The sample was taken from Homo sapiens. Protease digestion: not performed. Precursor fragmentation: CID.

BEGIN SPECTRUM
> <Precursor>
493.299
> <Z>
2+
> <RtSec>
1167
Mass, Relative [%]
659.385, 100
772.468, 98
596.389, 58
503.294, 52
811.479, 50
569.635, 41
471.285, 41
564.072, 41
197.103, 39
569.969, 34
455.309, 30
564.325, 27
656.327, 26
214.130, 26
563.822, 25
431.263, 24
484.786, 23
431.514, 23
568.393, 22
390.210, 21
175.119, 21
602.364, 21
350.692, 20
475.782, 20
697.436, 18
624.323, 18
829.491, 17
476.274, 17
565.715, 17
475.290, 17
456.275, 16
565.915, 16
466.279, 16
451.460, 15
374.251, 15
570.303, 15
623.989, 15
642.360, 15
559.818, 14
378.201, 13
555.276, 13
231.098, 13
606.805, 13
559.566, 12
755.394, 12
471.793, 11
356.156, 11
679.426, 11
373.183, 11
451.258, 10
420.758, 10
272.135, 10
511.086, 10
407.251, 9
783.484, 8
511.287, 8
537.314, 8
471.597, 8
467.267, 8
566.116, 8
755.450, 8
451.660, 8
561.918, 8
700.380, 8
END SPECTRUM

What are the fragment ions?
175.119 y1; 197.103 b2-NH3; 214.130 b2; 272.135 y2-NH3; 373.183 y3-NH3; 390.210 y3; 456.275 y8-NH3 2+; 466.279 b5-NH3; 484.786 p-NH3 2+; 503.294 y4; 568.393 a6; 596.389 b6; 602.364 y5; 642.360 y6-NH3; 659.385 y6; 679.426 b7-H2O; 697.436 b7; 772.468 y7; 783.484 a8; 811.479 b8

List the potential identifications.
GRIGVITNR
Assignment confidence: near certain

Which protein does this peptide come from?
Small ribosomal subunit protein eS4, X isoform (RPS4X, P62701), residues 190 to 198.

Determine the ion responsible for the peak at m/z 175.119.
The ion observed at m/z 175.119 is y1. It represents the last residue (R), charge 1+.

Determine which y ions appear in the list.
y1, y3, y4, y5, y6 and y7.